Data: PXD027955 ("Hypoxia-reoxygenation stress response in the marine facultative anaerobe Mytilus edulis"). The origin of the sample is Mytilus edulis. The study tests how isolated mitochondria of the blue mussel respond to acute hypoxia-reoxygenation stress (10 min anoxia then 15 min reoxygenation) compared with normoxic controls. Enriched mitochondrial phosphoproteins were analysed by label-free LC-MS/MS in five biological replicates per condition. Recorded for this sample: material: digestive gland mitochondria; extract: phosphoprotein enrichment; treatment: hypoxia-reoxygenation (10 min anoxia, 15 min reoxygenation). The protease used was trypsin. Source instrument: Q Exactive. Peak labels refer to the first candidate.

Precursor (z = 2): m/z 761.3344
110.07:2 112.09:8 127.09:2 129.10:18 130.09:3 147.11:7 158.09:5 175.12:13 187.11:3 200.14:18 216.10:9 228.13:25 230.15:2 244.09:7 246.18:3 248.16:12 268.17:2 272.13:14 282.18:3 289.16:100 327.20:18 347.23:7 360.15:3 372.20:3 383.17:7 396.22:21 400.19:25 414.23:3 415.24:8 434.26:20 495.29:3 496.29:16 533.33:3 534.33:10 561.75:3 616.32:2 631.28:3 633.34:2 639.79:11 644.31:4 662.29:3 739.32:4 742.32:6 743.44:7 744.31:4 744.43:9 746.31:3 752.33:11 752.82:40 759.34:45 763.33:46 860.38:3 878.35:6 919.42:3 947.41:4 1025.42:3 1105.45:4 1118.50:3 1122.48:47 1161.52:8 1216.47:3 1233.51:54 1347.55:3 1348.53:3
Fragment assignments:
mz,ion
175.12,y1 +R
289.16,y2 +N
763.33,y7
878.35,y8 +D
1025.42,y9 +F
1122.48,y10 +P
561.75,y10++
639.79,y11++ +R
244.09,b2 +NE
400.19,b3 +R
644.31,b5 +PF
759.34,b6 +D
860.38,b7 +T
947.41,b8 +S
1233.51,b11 +GND
1347.55,b12 +N
158.09,y1-NH3
272.13,y2-NH3
746.31,y7-NH3
1105.45,y10-NH3
631.28,y11-NH3++
383.17,b3-NH3
742.32,b6-NH3
1216.47,b11-NH3
216.10,a2
372.20,a3
616.32,a5
919.42,a8
752.33,precursor-H2O++
752.82,precursor-NH3++
360.15,internal PFD
112.09,imm R-NH3
Shortlist:
- NERPFDTSGNDNR - secure, 99%
Modified residues: none
Molecular formula: C60H92N22O25
Calculated mass: 1520.6604 Da
Share of listed intensity explained: 66%
Bonds covered: 9 of 12
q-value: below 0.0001
Source protein: NRCAM (MEDL_4160, A0A8S3Q1P9)
Location: 68-80
Measured neutral mass: 1520.654 Da
Order not shown by the fragments: N1-E2, G9-D11